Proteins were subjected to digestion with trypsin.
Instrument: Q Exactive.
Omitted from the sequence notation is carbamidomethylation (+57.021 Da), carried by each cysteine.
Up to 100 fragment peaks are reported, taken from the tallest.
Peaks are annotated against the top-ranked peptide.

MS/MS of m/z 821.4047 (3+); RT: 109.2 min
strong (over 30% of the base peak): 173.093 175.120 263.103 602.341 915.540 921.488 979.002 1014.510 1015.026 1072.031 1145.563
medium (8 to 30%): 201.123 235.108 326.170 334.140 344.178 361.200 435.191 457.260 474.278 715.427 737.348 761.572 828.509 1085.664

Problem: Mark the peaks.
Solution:
m/z 175.120: y1
m/z 361.200: y2
m/z 474.278: y3
m/z 602.341: y4
m/z 715.427: y5
m/z 828.509: y6
m/z 915.540: y7
m/z 1085.664: y9
m/z 921.488: y16++
m/z 979.002: y17++
m/z 1014.510: y18++
m/z 1072.031: y19++
m/z 1145.563: y20++
m/z 173.093: b2
m/z 435.191: b4
m/z 344.178: y2-NH3
m/z 457.260: y3-NH3
m/z 201.123: LS internal
m/z 235.108: FD-CO internal
m/z 263.103: FD internal
m/z 334.140: AFD internal

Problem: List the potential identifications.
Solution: TAFDADAEDRGNNGLSLLQLWR
Probability correct: 0.99